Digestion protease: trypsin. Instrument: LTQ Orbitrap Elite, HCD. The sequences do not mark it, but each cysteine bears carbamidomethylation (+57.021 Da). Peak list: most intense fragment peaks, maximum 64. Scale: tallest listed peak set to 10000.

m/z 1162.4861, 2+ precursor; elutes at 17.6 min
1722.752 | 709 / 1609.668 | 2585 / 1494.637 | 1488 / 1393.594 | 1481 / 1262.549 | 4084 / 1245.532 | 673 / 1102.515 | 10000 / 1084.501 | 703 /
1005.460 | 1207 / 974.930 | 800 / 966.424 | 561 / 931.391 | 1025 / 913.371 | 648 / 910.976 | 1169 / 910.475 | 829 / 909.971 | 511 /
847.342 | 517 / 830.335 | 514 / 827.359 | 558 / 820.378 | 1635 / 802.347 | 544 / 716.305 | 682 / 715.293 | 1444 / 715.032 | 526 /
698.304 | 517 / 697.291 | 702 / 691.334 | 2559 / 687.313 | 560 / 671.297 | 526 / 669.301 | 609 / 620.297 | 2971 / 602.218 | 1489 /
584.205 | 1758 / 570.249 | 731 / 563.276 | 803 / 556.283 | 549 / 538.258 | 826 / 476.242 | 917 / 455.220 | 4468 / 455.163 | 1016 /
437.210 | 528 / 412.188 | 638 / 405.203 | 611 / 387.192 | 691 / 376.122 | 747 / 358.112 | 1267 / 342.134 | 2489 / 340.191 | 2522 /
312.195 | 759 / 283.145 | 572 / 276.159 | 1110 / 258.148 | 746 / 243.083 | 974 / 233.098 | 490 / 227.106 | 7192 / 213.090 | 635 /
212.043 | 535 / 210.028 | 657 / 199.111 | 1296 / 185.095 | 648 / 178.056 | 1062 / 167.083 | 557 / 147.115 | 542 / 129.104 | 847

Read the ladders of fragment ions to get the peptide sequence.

The neutral mass calculated from the precursor m/z 1162.4861 and charge 2+ is 2322.958 Da.

y ladder as read from the C-terminus, with water plus a proton (19.018) as the base:
y1 147.115: +128.097 = K
y2 276.159: +129.044 = E
y3 405.203: +129.044 = E
y4 476.242: +71.039 = A
y5 563.276: +87.034 = S
y6 620.297: +57.021 = G
y7 691.334: +71.037 = A
y8 820.378: +129.044 = E
y10 1005.460: +185.082 = possibly A + N, or G + Q
y11 1102.515: +97.055 = P
y12 1262.549: +160.034 = C(+57.02)
y13 1393.594: +131.045 = M
y14 1494.637: +101.043 = T
y15 1609.668: +115.031 = D
y16 1722.752: +113.084 = L/I
What remains between the final y ion and the whole peptide (MH+)? 601.21 = a gap of unknown composition

b fragments, read from the N-terminus, starting with one proton (1.007):
b? 376.122: +375.115 = a gap of unknown composition
b? 602.218: +226.096 = possibly E + P
b? 830.335: +228.117 = possibly D + L/I, or E + V
b? 931.391: +101.056 = T

Partial sequence: [375.115 Da][226.096 Da]LDTMCP[185.082 Da]EAGSAEEK. Leu and Ile weigh the same, so both are written L.

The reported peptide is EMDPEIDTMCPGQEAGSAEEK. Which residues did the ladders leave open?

- EMD: calculated 375.110, observed 375.115
- PE: calculated 226.095, observed 226.096
- GQ: calculated 185.080, observed 185.082
Whole peptide: calculated 2322.929 Da, measured 2322.958.

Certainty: 0.90
Ions assigned:
mz,ion
1102.515,y(11)
227.106,internal-PE
455.220,internal-DPEI
1262.549,y(12)
620.297,y(6)
1609.668,y(15)
691.334,y(7)
340.191,internal-PEI
342.134,internal-DPE
584.205,b(5)-H2O
820.378,y(8)
602.218,b(5)
1494.637,y(14)
1393.594,y(13)
199.111,internal-PE-CO
358.112,b(3)-H2O
1005.460,y(10)
276.159,y(2)
931.391,b(8)
455.163,b(4)-H2O
243.083,b(2)-H2O
476.242,y(4)
129.104,y(1)-H2O
563.276,y(5)
974.930,y(18)^2
376.122,b(3)
258.148,y(2)-H2O
1722.752,y(16)
1084.501,y(11)-H2O
387.192,y(3)-H2O
1245.532,y(12)-NH3
185.095,internal-DP-CO
913.371,b(8)-H2O
412.188,internal-PGQE
213.090,internal-DP
405.203,y(3)
283.145,internal-PGQ
966.424,y(18)-NH3^2
687.313,internal-PEIDTM
147.115,y(1)
830.335,b(7)
233.098,a(2)